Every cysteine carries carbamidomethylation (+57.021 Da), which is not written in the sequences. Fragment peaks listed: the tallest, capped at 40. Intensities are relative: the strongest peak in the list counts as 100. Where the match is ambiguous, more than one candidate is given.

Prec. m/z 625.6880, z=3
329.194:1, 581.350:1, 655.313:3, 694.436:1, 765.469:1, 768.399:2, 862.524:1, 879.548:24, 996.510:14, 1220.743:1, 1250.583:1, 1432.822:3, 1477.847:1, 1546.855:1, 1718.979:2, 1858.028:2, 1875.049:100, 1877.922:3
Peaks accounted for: 329.194 y(3), 879.548 y(8), 1220.743 y(11), 1432.822 y(13), 655.313 b(6), 768.399 b(7), 996.510 b(9), 1546.855 b(14), 581.350 y(5)-NH3, 694.436 y(6)-NH3, 765.469 y(7)-NH3, 862.524 y(8)-NH3, 1875.049 parent
Putative IDs:
#1 ATNRPDIIDPAILRPGR: 0.75
#2 ATNRPDLLDPALLRPGR: 0.15
The sequence fits with Ile and with Leu.
Observed mass: 1874.042 Da

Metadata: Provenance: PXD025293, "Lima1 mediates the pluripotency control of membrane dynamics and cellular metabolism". The sample under study is from Mus musculus. Experimental condition: treatment: proximity-dependent biotinylation of Lima1 interactors; extract: anti-biotin antibody enrichment of biotinylated peptides. The protein sample was treated with trypsin for digestion. Instrument | timsTOF Pro. The peak lists were processed by MaxQuant, which moves fragments of known charge to their 1+ m/z.